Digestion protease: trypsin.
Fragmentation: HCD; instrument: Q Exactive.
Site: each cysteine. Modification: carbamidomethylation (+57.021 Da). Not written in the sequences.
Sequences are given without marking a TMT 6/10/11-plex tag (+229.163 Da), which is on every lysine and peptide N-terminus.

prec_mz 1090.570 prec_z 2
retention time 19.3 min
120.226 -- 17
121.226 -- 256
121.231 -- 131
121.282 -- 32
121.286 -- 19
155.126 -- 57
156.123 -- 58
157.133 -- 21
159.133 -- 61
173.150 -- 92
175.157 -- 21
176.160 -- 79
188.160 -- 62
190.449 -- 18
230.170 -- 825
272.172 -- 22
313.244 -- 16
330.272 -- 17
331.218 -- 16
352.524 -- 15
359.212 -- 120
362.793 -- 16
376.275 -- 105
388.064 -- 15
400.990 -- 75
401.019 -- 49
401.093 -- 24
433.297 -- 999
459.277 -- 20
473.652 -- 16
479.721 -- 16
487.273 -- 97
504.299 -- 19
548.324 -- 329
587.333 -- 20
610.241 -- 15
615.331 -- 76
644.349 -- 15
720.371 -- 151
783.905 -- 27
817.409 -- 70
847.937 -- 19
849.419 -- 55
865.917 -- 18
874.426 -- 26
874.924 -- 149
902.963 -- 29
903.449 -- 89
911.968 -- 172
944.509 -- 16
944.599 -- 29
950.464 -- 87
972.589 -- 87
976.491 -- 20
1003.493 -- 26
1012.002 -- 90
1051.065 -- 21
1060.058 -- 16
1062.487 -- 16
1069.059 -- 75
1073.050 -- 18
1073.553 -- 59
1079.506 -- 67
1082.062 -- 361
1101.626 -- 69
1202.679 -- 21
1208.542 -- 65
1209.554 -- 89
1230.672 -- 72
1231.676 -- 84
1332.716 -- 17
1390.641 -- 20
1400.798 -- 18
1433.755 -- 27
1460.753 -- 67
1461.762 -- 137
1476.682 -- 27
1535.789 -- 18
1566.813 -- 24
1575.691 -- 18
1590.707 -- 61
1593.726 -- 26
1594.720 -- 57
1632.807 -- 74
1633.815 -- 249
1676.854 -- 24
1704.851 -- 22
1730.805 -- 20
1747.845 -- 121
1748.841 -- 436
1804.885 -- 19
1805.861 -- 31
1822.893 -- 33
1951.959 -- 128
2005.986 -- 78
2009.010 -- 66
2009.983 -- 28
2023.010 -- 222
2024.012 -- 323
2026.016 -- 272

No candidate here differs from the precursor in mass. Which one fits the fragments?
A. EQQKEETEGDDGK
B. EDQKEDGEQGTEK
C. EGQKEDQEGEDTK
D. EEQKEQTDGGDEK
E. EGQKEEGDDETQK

Answer: A, EQQKEETEGDDGK.

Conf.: 99%
Ion assignments:
376.28 y1
433.30 y2
548.32 y3
720.37 y5
849.42 y6
950.46 y7
1079.51 y8
1208.54 y9
359.21 b1
487.27 b2
615.33 b3
972.59 b4
1101.63 b5
1230.67 b6
1460.75 b8
1632.81 b10
1747.85 b11
874.43 b11^2
1062.49 y8-17
1676.85 y11-17
1730.81 b11-17
865.92 b11-17^2
331.22 a1
459.28 a2
587.33 a3
944.60 a4
1202.68 a6
1082.06 parent-17^2
230.17 cleaved tag
1209.55 y9 13C
1231.68 b6 13C